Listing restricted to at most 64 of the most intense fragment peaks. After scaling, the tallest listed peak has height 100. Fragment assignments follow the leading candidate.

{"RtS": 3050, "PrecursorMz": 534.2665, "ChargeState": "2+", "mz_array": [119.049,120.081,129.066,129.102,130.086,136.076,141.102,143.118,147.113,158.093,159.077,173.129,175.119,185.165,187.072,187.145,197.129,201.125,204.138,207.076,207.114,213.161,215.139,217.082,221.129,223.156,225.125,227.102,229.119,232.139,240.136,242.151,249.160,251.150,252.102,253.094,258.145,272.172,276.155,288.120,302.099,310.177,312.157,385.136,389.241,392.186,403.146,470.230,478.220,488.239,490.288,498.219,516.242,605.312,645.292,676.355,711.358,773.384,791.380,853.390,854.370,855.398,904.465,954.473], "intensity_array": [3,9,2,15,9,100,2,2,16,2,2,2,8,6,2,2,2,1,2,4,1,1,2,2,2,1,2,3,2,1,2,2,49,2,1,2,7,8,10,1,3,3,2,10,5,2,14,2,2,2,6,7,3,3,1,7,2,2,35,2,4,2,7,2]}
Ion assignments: y1 +K at 147.113, y2 +E at 276.155, y3 +I at 389.241, y4 +T at 490.288, y5 +D at 605.312, y6 +A at 676.355, y7 +D at 791.380, y8 +I at 904.465, b3 +YID at 392.186, y1-H2O at 129.102, y1-NH3 at 130.086, y2-H2O at 258.145, a2 at 249.160, internal DA-CO at 159.077, internal DA at 187.072, internal TI-CO at 187.145, internal TI-H2O at 197.129, internal ID-CO at 201.125, internal TI at 215.139, internal DT at 217.082, internal ID at 229.119, internal ADT at 288.120, internal DAD at 302.099, internal DADT at 403.146, Imm-Y at 136.076
Interpretation: YIDADTIEK
Conf.: 99%
Chemical formula: C47H74N10O18
Calculated monoisotopic mass: 1066.5183 Da
Matched intensity: 73%
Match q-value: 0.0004
Stretches of unproven order: none

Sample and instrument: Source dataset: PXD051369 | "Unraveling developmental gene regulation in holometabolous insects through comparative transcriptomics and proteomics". The material is from Bombyx mori. Proteins were cut into peptides with trypsin. Peptides were fragmented with HCD and the spectra were recorded on Orbitrap Exploris 480.